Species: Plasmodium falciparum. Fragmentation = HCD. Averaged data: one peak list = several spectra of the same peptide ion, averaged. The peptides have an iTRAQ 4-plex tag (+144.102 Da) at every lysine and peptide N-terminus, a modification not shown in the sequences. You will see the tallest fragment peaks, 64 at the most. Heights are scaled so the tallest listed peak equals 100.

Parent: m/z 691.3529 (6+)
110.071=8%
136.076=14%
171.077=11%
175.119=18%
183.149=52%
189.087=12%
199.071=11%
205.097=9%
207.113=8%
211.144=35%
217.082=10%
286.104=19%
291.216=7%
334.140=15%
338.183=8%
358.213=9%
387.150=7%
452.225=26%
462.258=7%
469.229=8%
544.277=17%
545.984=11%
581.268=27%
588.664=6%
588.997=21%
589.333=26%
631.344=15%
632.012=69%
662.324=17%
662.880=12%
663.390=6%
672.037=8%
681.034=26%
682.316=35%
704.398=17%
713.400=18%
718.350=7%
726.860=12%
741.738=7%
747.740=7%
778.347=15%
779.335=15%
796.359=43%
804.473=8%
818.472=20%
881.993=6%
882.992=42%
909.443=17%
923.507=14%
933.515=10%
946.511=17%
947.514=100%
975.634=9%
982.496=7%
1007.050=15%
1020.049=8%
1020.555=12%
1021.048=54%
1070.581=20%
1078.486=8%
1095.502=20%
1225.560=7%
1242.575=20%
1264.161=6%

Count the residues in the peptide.
A total of 31 residues.

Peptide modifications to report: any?
None.

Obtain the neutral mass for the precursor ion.
4142.074 Da, from (m/z − 1.00728) × 6.

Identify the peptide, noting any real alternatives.
KVEYDEKTPLEEFVTSESFPLFGEINTENYR
Estimated confidence: 0.99

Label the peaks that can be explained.
y1+ +R 175.119; y2+ +Y 338.183; y3+ +N 452.225; y4+ +E 581.268; y5+ +T 682.316; y6+ +N 796.359; y7+ +I 909.443; y9+ +GE 1095.502; y10+ +F 1242.575; y12++ +PL 726.860; b5+ 923.507; b5++ 462.258; b7++ +EK 662.880; b8++ +T 713.400; b10++ +PL 818.472; b10+++ 545.984; b11++ +E 882.992; b11+++ 588.997; b12++ +E 947.514; b12+++ 632.012; b13++ +F 1021.048; b13+++ 681.034; b14++ +V 1070.581; b15+++ +T 747.740; y6-H2O+ 778.347; y6-NH3+ 779.335; y9-NH3+ 1078.486; y10-NH3+ 1225.560; y12-NH3++ 718.350; b8-H2O++ 704.398; internal-TS-H2O 171.077; internal-PL-CO 183.149; internal-TS 189.087; internal-SE-H2O 199.071; internal-FG 205.097; internal-PL 211.144; internal-SE 217.082; internal-FGE 334.140; internal-FPL 358.213; internal-PLEE 469.229; internal-PLFGE 544.277; imm Y 136.076; b11+++ M+1 589.333; b7++ M+1 663.390

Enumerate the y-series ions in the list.
y1, y2, y3, y4, y5, y6, y7, y9, y10 and y12.

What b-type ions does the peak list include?
b5, b7, b8, b10, b11, b12, b13, b14 and b15.

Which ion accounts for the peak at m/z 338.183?
The peak at m/z 338.183 is the ion y2+, which here means the last 2 residues (YR), charge 1+.